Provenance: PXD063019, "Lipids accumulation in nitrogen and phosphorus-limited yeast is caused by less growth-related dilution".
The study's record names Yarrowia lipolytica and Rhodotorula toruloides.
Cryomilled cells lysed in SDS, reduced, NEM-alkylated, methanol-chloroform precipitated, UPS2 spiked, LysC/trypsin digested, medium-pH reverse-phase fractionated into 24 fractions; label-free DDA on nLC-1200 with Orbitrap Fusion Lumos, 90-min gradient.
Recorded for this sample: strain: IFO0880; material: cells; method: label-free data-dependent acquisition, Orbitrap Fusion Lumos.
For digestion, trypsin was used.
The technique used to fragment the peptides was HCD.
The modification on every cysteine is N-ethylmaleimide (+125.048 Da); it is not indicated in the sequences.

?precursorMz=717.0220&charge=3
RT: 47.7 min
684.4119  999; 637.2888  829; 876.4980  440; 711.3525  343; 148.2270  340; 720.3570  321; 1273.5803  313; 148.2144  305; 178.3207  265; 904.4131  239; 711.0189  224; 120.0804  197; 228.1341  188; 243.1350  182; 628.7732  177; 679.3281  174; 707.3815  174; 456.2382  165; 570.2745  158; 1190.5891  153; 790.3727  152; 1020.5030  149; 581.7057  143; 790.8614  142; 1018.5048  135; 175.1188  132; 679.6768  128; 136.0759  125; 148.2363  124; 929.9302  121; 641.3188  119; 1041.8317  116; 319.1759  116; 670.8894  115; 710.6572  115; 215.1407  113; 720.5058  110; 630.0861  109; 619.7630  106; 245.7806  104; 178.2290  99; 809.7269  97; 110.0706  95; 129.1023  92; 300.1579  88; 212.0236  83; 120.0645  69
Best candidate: INLDLHAVPGSQNGYNHSGR [99%]
Modifications: none
Theoretical neutral mass: 2148.0461 Da
Explained intensity: 46%
Cleavages seen: 10 of 19
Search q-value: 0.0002
Measured neutral mass: 2148.044 Da
What each peak is: imm(H) at 110.0706, imm(Y) at 136.0759, y1+ at 175.1188, b2+ at 228.1341, y3+ at 319.1759, b4+ at 456.2382, y5+ at 570.2745, y12-NH3++ at 628.7732, y12++ at 637.2888, y18+++ at 641.3188, y19+++ at 679.3281, prec-H2O+++ at 711.0189, prec-NH3+++ at 711.3525, y7+ at 790.3727, y15++ at 790.8614, b8+ at 876.4980, y8+ at 904.4131, y19++ at 1018.5048, y12+ at 1273.5803